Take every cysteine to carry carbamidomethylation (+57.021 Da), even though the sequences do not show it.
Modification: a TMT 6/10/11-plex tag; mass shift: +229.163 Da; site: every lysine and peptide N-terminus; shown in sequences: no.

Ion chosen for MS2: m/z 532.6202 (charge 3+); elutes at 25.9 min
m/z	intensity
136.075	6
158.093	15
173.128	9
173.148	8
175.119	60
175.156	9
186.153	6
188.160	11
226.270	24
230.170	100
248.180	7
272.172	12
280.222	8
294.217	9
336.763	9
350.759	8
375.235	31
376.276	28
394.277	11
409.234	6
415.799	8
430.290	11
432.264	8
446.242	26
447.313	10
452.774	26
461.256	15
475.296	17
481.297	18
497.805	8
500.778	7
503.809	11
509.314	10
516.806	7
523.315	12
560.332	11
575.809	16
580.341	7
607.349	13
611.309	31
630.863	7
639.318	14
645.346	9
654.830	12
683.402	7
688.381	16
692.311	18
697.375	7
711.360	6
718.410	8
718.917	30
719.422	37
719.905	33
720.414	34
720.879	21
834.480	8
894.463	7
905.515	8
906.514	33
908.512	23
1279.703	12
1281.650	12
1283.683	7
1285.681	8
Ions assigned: y_1 +R 175.12, y_3 +SI 375.24, y_6 2+ +GKD 452.77, y_8 2+ +MD 575.81, b_2 +TD 446.24, b_4 +MD 692.31, b_7 2+ +GKD 611.31, b_8 2+ +S 654.83, b_9 2+ +I 711.36, y_1-NH3 158.09, tag ion 230.17
Leading candidate: TDMDGKDSIR
Certainty: very strong
Modified residues: only the fixed ones
Calculated mass: 1594.8391 Da
Precursor error: -0.2 ppm
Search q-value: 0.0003

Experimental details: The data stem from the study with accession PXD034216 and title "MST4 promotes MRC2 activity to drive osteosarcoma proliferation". The sample was sourced from Homo sapiens. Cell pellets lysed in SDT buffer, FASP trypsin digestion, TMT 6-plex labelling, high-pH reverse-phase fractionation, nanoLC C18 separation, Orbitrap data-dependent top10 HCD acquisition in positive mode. Sample details: strain: SaOS-2; material: osteosarcoma cells; tmt mix: MST4 overexpression and empty vector control, three replicates each. The peptides come from proteins digested with trypsin. The peptide ions were fragmented by HCD; the mass spectrometer was Orbitrap Fusion.